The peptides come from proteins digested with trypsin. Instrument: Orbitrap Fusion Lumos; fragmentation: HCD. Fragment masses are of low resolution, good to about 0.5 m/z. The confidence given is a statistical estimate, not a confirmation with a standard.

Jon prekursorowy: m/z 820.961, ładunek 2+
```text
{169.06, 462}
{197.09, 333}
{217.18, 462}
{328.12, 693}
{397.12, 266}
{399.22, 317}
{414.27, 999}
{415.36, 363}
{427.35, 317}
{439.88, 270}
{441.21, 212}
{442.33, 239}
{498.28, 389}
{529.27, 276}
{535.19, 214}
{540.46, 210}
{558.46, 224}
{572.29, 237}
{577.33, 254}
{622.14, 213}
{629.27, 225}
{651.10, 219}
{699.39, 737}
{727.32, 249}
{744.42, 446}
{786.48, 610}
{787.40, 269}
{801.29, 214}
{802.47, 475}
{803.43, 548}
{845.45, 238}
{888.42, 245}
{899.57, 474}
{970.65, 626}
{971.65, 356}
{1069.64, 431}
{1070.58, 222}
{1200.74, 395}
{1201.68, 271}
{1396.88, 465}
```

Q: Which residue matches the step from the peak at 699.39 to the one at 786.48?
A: With a residue mass of 87.03, serine (S) matches the gap of 87.09.

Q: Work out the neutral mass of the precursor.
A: 1639.907 Da, where the mass equals 2 times (m/z − 1.00728).

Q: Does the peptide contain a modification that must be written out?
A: None to report.

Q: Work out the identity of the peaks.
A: y4 = 414.27, y5 = 529.27, y7 = 699.39, y8 = 786.48, y9 = 899.57, y10 = 970.65, y11 = 1069.64, y11²⁺ = 535.19, y12 = 1200.74, y14 = 1396.88, b4 = 441.21, b5 = 572.29, a2 = 217.18, y4 M+1 = 415.36, y8 M+1 = 787.40, y10 M+1 = 971.65, y11 M+1 = 1070.58, y12 M+1 = 1201.68

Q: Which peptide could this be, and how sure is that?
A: MIPVMVALSGIDPAVK [99%]

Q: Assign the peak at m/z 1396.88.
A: You are looking at y14 at m/z 1396.88, which corresponds to the last 14 residues (PVMVALSGIDPAVK), charge 1+.